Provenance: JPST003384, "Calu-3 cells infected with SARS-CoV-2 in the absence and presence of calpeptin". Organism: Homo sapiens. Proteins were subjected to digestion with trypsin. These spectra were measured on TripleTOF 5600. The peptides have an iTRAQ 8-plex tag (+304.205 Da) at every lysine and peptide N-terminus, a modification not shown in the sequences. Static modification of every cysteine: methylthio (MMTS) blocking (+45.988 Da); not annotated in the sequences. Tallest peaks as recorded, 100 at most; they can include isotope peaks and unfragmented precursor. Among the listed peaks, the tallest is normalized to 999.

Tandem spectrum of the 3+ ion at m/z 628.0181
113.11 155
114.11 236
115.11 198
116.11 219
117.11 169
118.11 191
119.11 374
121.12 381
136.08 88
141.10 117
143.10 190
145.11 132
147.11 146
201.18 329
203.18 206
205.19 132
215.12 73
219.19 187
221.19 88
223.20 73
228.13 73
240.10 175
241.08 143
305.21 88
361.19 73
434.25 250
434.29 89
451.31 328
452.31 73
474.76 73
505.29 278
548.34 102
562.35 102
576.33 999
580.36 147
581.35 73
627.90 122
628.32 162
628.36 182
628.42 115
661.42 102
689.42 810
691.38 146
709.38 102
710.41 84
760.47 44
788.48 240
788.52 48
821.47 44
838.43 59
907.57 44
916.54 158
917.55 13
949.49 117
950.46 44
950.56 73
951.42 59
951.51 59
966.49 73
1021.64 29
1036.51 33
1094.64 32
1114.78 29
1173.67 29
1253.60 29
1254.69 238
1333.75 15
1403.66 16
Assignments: 451.31 -> y1 +K, 580.36 -> y2 +E, 838.43 -> y4 +EE, 966.49 -> y5 +Q, 434.25 -> b1 +E, 505.29 -> b2 +A, 576.33 -> b3 +A, 689.42 -> b4 +L, 788.48 -> b5 +V, 916.54 -> b6 +Q, 434.29 -> y1-NH3, 562.35 -> y2-H2O, 691.38 -> y3-H2O, 949.49 -> y5-NH3, 548.34 -> a3, 113.11 -> tag reporter, 114.11 -> tag reporter, 115.11 -> tag reporter, 116.11 -> tag reporter, 117.11 -> tag reporter, 118.11 -> tag reporter, 119.11 -> tag reporter, 121.12 -> tag reporter
Call: EAALVQQEEEK
Confidence: very strong, 99%
Elemental formula: C67[13C]14H136N20[15N]2O28
Theoretical neutral mass: 1881.0305 Da
Precursor error: +1.1 ppm
Explained intensity: 58%
Stretches of unproven order: none